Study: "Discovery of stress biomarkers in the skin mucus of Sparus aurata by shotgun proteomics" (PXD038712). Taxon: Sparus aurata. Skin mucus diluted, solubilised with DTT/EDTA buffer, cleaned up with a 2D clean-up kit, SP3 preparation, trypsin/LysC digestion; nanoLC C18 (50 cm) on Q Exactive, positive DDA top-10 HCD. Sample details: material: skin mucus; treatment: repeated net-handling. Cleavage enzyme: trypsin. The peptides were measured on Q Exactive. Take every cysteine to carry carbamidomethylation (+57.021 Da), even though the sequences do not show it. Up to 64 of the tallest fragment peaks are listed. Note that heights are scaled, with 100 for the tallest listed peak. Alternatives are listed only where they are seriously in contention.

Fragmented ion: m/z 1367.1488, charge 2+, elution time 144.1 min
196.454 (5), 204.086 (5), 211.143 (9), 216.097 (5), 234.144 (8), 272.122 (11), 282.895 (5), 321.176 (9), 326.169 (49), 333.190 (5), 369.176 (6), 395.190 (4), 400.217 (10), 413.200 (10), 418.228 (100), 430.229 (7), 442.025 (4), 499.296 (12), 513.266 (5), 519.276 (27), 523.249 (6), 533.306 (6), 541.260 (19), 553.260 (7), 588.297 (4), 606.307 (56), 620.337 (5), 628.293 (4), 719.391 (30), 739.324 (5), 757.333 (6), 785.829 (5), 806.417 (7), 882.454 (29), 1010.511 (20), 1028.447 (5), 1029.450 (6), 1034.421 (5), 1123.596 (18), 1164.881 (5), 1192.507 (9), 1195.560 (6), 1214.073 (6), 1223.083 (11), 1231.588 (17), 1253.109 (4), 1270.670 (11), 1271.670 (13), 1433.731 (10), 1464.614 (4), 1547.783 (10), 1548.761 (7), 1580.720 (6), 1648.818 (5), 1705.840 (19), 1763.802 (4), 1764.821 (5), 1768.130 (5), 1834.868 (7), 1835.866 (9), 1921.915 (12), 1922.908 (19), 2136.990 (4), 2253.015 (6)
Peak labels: y2+ +SK (234.14), y3+ +S (321.18), y4+ +P (418.23), y5+ +T (519.28), y6+ +S (606.31), y7+ +I (719.39), y8+ +Y (882.45), y9+ +Q (1010.51), y10+ +L (1123.60), y11+ +F (1270.67), y12+ +Y (1433.73), y14+ +TN (1648.82), y15+ +G (1705.84), y16+ +E (1834.87), y17+ +S (1921.92), y19+ +SQ (2136.99), y22++ +PLD (1231.59), b3+ +DGV (272.12), b4+ +P (369.18), b10+ (1028.45), y4-H2O+ (400.22), y6-H2O+ (588.30), y22-NH3++ (1223.08), int PL (211.14), int SQ (216.10), int PLD (326.17), int PLDS (413.20), int PLDSQ (541.26), int PLDSQS (628.29), b10+ isotope (1029.45), y11+ isotope (1271.67), y16+ isotope (1835.87), y17+ isotope (1922.91)
Suggested sequence: DGVPLDSQSEGTNYFLQYISTPSSK (confidence 99%)
Formula: C120H181N29O44
Matched intensity: 76%
Bond coverage: 18 of 24
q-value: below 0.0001
From protein: Ran-binding protein 3 (RANBP3, A0A671YWR8)
Protein's organism: Sparus aurata
Precursor neutral mass: 2732.283 Da
Order not fixed by the main ion series: D1-V3, L5-D6, S7-Q8, T12-N13, S24-K25